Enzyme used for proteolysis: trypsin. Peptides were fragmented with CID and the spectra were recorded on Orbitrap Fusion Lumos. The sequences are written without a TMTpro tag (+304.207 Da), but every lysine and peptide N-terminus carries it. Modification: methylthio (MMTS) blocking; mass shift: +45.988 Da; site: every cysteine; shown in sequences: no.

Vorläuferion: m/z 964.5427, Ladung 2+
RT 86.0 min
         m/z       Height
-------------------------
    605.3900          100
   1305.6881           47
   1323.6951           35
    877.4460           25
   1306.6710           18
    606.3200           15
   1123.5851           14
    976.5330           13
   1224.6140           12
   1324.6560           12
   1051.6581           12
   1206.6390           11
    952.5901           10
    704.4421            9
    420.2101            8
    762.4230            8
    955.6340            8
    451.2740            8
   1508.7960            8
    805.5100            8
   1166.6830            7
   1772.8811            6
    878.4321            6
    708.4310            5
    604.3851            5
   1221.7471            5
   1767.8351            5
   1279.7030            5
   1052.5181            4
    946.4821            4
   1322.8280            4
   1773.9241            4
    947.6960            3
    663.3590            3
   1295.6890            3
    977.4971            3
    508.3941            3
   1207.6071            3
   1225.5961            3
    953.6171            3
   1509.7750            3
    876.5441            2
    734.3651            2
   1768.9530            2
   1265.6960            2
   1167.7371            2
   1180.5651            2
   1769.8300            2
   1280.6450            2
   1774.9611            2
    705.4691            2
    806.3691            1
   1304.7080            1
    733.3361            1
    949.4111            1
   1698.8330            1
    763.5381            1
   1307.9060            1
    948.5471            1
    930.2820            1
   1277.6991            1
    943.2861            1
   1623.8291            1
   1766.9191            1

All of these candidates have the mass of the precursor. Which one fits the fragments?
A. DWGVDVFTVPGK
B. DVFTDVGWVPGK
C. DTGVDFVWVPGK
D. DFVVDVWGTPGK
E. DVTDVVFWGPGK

(A)
Ion matches (b and y): 16 for A, 5 for B, 5 for C, 3 for D and 3 for E.

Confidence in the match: very strong
Assigned peaks: 605.39 = y3, 606.32 = b2, 663.36 = b3, 704.44 = y4, 762.42 = b4, 805.51 = y5, 877.45 = b5, 952.59 = y6, 976.53 = b6, 1051.66 = y7, 1123.59 = b7, 1166.68 = y8, 1206.64 = b8-H2O, 1224.61 = b8, 1265.70 = y9, 1295.69 = a9, 1304.71 = y10-H2O, 1305.69 = b9-H2O, 1306.67 = b9-H2O+i, 1323.70 = b9, 1508.80 = y11, 1509.78 = y11+i